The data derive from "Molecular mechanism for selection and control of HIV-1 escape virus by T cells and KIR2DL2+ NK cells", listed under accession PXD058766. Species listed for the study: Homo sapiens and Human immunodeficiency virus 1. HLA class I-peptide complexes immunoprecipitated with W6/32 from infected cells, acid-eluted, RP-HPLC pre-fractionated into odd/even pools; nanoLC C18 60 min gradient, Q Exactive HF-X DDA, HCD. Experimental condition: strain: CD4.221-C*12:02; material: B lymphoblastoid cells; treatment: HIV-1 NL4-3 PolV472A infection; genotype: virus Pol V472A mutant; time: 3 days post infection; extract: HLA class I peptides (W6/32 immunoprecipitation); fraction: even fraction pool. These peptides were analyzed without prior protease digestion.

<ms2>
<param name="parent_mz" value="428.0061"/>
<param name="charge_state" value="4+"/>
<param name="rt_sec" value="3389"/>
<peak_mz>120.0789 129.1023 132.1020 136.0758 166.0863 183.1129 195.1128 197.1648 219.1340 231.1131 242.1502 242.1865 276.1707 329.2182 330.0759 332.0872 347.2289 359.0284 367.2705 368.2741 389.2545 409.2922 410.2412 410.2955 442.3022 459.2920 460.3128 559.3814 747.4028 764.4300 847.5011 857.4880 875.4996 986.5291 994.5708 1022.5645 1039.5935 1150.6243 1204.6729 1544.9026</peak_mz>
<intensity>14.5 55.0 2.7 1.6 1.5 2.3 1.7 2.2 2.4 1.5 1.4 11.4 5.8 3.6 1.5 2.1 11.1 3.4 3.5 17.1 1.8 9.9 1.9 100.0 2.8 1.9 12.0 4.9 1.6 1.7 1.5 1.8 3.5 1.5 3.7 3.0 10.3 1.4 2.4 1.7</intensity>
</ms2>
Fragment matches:
132.10 y1 +L
219.13 y2 +S
347.23 y3 +K
460.31 y4 +L
559.38 y5 +V
276.17 b2 +FK
389.25 b3 +L
875.50 b7
1022.56 b8 +F
1150.62 b9 +Q
329.22 y3-H2O
442.30 y4-H2O
1544.90 y13-NH3
857.49 b7-H2O
847.50 a7
994.57 a8
120.08 imm(F)
Plausible peptides:
#1 FKLQTKEFQVLKSL	high, 99%
Mods: none | Calculated monoisotopic mass: 1707.9923 Da | Matched intensity: 25% | Source protein: Beta-galactoside alpha-2,6-sialyltransferase 1 (ST6GAL1, P15907) | Location: 38-51 | Protein's organism: Homo sapiens | Observed mass: 1707.995 Da | Residues the ladder does not order: F1-K2, Q4-E7